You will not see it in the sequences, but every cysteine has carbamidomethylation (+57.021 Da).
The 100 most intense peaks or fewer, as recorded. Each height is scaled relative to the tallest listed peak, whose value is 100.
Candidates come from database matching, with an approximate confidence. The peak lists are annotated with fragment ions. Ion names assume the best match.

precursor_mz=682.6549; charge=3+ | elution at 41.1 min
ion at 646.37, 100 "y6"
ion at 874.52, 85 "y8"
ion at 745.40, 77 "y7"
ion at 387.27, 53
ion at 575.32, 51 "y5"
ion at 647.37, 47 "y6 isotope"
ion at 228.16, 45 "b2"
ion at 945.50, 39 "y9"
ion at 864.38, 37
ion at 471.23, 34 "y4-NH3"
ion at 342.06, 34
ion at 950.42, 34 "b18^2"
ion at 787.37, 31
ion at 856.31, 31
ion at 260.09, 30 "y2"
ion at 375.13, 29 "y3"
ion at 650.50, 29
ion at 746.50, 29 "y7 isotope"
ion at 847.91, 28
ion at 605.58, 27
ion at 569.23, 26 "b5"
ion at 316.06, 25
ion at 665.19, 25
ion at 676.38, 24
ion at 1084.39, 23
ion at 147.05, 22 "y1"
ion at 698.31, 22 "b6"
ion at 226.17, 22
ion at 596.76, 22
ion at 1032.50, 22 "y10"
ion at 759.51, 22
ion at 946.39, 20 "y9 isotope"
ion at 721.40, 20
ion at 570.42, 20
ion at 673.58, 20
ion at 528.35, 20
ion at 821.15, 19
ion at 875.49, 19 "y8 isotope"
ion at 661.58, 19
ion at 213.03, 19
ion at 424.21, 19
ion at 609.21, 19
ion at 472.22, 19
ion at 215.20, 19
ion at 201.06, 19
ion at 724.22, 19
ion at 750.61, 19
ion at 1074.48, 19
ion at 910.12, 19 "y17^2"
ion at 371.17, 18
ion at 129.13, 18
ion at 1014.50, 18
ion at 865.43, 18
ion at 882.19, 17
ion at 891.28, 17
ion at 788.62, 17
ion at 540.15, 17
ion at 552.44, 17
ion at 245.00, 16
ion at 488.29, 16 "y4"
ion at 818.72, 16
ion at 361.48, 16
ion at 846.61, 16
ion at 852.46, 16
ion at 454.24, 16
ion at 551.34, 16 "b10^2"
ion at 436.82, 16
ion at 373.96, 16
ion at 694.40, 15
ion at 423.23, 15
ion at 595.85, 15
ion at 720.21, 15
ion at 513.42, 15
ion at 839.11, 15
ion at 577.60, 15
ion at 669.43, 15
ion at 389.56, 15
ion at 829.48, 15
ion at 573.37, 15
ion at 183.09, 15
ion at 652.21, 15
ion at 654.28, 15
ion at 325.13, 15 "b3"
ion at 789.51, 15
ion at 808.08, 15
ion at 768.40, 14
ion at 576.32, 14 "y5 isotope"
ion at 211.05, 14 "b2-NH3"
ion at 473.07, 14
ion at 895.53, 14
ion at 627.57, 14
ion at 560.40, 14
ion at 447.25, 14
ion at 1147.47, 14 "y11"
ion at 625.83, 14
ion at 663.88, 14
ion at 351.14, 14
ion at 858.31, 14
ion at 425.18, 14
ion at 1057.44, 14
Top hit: LNPDEESNDSAEVASIDIK
How sure: confident
Modified residues: none | Molecular formula: C84H136N22O37 | Calculated mass: 2044.9437 Da | Bonds covered: 15 of 18 | Source protein: F24J5.3 (F14K14.16, Q9S7X9) | Protein's organism: Arabidopsis thaliana | Order taken from the database: L1-N2, D4-E5, S7-N8

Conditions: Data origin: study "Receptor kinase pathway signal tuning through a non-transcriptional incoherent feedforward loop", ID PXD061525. In terms of species, the sample is from Arabidopsis thaliana. The study asks how CLE45 peptide signalling through the receptor kinase BAM3 regulates its downstream effector MAKR5 in Arabidopsis vascular development. MAKR5-GFP was immunoprecipitated from wild-type or bam3-2 backgrounds after mock or CLE45 treatment in three experiments (roots, seedlings, VISUAL-assay cotyledons). Interactors and MAKR5 phosphorylation were analysed by LC-MS/MS. Anti-GFP immunoprecipitation of MAKR5-GFP, SDS-PAGE, in-gel trypsin digestion (5 lane slices for shotgun, or MAKR5 band for phospho analysis); nano-LC C18 on an Orbitrap Fusion, DDA top speed, HCD, ion-trap MS2. Conditions of this sample: treatment: CLE45 peptide; material: roots; dose: 20 nM; time: 3 h treatment; extract: anti-GFP immunoprecipitate, gel lane 15-250 kDa. The protein sample was treated with trypsin for digestion. Run on Orbitrap Fusion. MS2 resolution: low (0.5 m/z tolerance).